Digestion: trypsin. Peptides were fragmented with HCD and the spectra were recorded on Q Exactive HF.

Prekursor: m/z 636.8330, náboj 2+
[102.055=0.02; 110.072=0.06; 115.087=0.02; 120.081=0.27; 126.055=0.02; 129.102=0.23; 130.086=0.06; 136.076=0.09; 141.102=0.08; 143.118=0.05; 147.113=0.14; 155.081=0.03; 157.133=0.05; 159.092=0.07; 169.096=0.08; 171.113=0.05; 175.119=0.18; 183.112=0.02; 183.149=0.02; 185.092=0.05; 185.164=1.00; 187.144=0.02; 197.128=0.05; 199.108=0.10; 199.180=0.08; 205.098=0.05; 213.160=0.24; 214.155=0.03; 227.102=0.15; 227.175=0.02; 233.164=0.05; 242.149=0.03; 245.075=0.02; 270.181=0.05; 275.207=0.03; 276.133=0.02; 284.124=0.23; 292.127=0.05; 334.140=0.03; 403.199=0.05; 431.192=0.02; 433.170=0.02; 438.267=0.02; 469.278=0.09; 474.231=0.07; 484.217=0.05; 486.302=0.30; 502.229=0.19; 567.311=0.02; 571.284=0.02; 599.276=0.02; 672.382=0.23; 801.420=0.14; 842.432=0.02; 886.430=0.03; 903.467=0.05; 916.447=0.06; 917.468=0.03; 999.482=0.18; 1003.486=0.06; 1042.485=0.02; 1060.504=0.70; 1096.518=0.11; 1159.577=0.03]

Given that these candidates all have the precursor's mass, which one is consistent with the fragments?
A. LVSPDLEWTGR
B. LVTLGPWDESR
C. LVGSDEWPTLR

LVGSDEWPTLR, candidate C. Matched b and y ions per candidate: 4 for A, 4 for B and 10 for C.

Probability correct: 0.99
Assigned peaks:
mz,ion
102.055,imm. E
159.092,imm. W
171.113,int. PT-CO
175.119,y1
185.164,a2
199.108,int. PT
213.160,b2
245.075,int. DE
270.181,b3
469.278,y4-NH3
486.302,y4
571.284,y10-H2O++
672.382,y5
801.420,y6
916.447,y7
1003.486,y8
1042.485,y9-H2O
1060.504,y9
1159.577,y10